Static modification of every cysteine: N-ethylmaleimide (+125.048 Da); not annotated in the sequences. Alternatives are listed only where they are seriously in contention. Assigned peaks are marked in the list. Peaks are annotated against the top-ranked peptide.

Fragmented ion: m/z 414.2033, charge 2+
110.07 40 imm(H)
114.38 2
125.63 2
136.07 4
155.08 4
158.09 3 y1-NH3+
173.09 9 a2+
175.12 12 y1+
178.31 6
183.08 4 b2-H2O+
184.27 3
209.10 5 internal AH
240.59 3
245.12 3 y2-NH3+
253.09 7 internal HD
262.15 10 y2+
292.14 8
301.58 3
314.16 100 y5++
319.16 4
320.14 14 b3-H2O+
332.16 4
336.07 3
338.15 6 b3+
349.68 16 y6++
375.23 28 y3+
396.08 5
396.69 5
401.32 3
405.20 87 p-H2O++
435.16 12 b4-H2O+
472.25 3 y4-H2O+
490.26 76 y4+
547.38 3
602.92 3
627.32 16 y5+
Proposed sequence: EAHDLSR
Estimated confidence: 99%
Modifications: none
Calculated monoisotopic mass: 826.3933 Da
Precursor mass error: -1.5 ppm
Share of listed intensity explained: 87%
Cleavages seen: 6 of 6
Measured neutral mass: 826.392 Da
Order taken from the database: none

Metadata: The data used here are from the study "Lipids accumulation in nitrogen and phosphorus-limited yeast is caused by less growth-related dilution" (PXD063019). The study covers Yarrowia lipolytica and Rhodotorula toruloides. Conditions of this sample: strain: IFO0880; material: cells; method: label-free data-dependent acquisition, Orbitrap Fusion Lumos. Digestion of the proteins employed trypsin. Fragmentation by HCD.